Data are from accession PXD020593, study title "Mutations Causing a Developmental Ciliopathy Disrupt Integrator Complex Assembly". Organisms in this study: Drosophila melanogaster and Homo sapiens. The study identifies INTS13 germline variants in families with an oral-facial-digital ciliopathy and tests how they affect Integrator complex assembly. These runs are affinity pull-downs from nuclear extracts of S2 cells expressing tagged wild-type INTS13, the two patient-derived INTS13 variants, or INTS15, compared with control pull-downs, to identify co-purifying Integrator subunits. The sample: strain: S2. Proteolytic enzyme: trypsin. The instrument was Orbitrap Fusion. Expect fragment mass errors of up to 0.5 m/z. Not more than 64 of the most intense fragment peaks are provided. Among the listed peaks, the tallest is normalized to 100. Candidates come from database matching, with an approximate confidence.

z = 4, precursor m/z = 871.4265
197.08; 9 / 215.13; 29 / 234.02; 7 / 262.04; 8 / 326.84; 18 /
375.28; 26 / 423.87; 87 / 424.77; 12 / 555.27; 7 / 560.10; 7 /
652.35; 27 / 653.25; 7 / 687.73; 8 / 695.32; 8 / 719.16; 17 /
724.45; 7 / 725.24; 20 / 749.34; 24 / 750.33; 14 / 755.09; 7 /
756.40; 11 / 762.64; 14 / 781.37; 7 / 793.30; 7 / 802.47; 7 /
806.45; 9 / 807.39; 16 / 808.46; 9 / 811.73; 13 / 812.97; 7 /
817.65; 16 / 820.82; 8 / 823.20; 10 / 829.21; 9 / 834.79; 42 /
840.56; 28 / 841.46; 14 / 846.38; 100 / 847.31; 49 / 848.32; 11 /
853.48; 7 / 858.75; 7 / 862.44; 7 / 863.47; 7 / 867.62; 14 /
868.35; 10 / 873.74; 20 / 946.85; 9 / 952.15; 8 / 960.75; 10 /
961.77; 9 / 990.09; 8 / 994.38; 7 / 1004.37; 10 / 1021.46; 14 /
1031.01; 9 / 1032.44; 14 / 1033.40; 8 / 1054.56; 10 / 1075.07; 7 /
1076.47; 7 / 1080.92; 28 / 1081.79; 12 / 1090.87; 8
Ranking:
#1 EIDDEDEEKYRPPPAHHNMFSVPPPPILGR | 0.90
Modifications: none | Formula: C155H232N42O48S | Matched intensity: 45% | Bond coverage: 9 of 29 | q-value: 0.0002 | Species: Drosophila melanogaster | Neutral mass: 3481.677 Da | Residues whose order the peaks leave open: E1-I2, E5-R11, P12-H16, H17-F20, S21-V22, P26-R30
Ion assignments: {"y5": 555.27, "y6": 652.35, "y6(2+)": 326.84, "y7": 749.34, "y7(2+)": 375.28, "y8": 846.38, "y8(2+)": 423.87, "y10": 1032.44, "y14(2+)": 781.37, "y19(2+)": 1031.01, "y19(3+)": 687.73, "y26(3+)": 1004.37, "y28(3+)": 1080.92, "y6 13C": 653.25, "y7 13C": 750.33, "y8 13C": 847.31, "y10 13C": 1033.40}